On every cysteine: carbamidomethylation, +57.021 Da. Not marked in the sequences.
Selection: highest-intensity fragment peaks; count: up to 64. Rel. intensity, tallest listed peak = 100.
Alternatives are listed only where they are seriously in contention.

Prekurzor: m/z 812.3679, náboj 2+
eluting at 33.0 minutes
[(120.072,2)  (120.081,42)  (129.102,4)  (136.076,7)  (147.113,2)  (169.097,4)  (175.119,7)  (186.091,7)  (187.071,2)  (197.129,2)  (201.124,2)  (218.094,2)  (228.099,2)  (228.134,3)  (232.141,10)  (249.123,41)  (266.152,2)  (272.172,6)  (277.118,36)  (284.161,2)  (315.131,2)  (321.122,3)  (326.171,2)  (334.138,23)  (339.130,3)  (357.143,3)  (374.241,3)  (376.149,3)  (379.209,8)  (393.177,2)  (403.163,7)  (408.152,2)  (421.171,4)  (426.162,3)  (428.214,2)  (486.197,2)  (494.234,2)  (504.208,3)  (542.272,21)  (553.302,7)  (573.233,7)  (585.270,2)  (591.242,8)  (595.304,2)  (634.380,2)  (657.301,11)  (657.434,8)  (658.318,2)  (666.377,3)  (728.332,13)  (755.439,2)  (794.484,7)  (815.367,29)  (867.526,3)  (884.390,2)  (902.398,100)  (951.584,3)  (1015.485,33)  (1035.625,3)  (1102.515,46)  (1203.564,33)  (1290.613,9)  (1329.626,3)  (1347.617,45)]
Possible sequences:
* FEGSTSISSADYFGR (near certain)
Modifications: none | Chemical formula: C71H102N18O26 | Theoretical neutral mass: 1622.7213 Da | Mass error: -0.0 ppm | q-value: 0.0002
Assignments: 120.081 [imm F]; 136.076 [imm Y]; 175.119 [y1+]; 187.071 [internal EG]; 201.124 [internal SI]; 232.141 [y2+]; 249.123 [a2+]; 277.118 [b2+]; 334.138 [b3+]; 379.209 [y3+]; 393.177 [a4+]; 403.163 [b4-H2O+]; 421.171 [b4+]; 504.208 [b5-H2O+]; 542.272 [y4+]; 591.242 [b6-H2O+]; 657.301 [y5+]; 728.332 [y6+]; 815.367 [y7+]; 884.390 [y8-H2O+]; 902.398 [y8+]; 1015.485 [y9+]; 1102.515 [y10+]; 1203.564 [y11+]; 1347.617 [y13+]

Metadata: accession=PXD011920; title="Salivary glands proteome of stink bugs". Conditions of this sample: material: salivary glands (mature females); extract: soluble protein, trypsin digest. The protease here was trypsin. Measurements were performed with Q Exactive Plus as the instrument.